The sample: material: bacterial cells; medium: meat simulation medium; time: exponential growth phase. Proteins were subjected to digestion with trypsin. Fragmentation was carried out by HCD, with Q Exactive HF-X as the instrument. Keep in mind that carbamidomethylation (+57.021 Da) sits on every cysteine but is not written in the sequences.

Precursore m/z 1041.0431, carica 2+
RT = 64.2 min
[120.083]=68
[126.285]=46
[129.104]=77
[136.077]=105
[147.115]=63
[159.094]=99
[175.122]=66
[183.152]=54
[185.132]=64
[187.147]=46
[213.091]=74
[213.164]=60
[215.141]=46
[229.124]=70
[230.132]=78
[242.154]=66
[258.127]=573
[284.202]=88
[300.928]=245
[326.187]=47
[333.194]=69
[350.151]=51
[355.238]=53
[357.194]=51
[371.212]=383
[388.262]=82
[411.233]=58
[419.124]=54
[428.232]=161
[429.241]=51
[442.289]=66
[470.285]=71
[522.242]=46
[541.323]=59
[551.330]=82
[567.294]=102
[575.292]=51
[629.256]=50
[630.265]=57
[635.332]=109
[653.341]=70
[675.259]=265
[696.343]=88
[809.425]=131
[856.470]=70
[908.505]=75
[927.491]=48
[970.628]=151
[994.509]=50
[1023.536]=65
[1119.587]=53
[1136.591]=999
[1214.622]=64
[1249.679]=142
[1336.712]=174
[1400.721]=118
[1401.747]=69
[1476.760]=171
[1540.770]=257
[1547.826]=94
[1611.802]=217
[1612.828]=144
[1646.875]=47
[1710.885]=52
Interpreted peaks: 136.077: imm(Y); 159.094: imm(W); 175.122: y1; 185.132: int AI; 213.164: int IV; 230.132: a2; 258.127: b2; 284.202: int AIV; 333.194: y3; 355.238: int AIVA; 371.212: b3; 442.289: a4; 470.285: b4; 541.323: b5; 567.294: y5; 696.343: y6; 809.425: y7; 908.505: y8; 927.491: b9-18; 1136.591: y10; 1249.679: y11; 1336.712: y12; 1540.770: y14; 1611.802: y15; 1646.875: y16-64; 1710.885: y16
Top candidate: WAIVAGM(ox)SLPMVIEAYASR
How sure: 99%
Alternative assignments: none in contention
Modified residues: oxidation on M7; Elemental formula: C94H149N23O26S2; Calculated mass: 2080.0486 Da; Error: +11.1 ppm; Intensity explained: 57%; Bonds covered: 13 of 18; Protein: PTS system mannose-specific EIIAB component (RAK27_14615, A0AAW9JTM5); Organism: Carnobacterium maltaromaticum; Measured neutral mass: 2080.072 Da; Stretches of unproven order: W1-A2, G6-M7, P10-M11, A15-Y16, A17-S18